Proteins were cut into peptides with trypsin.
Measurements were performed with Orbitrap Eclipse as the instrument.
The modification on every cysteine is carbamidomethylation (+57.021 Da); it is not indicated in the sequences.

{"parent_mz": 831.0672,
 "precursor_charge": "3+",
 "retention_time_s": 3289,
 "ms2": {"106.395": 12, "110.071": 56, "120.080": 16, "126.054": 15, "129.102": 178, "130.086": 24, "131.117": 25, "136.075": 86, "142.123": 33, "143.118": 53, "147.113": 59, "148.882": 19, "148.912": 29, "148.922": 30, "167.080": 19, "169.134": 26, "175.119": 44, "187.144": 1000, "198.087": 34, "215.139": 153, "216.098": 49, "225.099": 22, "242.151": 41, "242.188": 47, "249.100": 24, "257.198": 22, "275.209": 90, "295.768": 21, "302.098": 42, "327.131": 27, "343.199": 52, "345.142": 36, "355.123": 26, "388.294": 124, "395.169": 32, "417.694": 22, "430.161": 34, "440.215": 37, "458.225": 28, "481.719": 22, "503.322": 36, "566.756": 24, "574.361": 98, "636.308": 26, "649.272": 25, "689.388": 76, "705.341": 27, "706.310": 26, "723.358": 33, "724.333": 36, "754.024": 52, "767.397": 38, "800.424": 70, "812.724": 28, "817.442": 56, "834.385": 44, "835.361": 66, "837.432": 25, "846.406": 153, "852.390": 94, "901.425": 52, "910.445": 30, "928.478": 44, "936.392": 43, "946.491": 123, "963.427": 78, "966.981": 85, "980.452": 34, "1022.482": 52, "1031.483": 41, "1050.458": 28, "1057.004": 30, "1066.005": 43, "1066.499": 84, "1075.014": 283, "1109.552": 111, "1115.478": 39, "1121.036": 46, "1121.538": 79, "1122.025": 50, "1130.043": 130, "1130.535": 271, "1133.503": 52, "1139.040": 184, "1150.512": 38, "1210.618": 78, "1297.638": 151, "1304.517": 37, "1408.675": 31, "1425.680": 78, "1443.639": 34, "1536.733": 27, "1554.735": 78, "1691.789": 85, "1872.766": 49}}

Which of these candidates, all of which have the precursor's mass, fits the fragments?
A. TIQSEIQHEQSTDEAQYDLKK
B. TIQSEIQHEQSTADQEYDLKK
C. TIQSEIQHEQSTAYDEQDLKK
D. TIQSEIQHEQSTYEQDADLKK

D, that is, TIQSEIQHEQSTYEQDADLKK.

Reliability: secure
Assignments: 147.113: y1 +K, 275.209: y2 +K, 388.294: y3 +L, 503.322: y4 +D, 574.361: y5 +A, 689.388: y6 +D, 817.442: y7 +Q, 946.491: y8 +E, 1109.552: y9 +Y, 1210.618: y10 +T, 1297.638: y11 +S, 1425.680: y12 +Q, 1554.735: y13 +E, 1691.789: y14 +H, 846.406: y14++, 910.445: y15++ +Q, 966.981: y16++ +I, 1031.483: y17++ +E, 1075.014: y18++ +S, 1139.040: y19++ +Q, 215.139: b2 +TI, 343.199: b3 +Q, 800.424: b7, 1066.499: b9 +HE, 129.102: y1-H2O, 130.086: y1-NH3, 257.198: y2-H2O, 928.478: y8-H2O, 1408.675: y12-NH3, 1536.733: y13-H2O, 901.425: y15-H2O++, 1022.482: y17-H2O++, 1066.005: y18-H2O++, 1130.043: y19-H2O++, 1130.535: y19-NH3++, 187.144: a2, 198.087: internal-QS-H2O, 216.098: internal-QS, 242.151: internal-IQ, 242.188: internal-LK, 302.098: internal-DAD, 327.131: internal-QSE-H2O, 345.142: internal-QSE, 395.169: internal-QHE, 430.161: internal-QDAD, 458.225: internal-IQSE, 110.071: Imm-H, 136.075: Imm-Y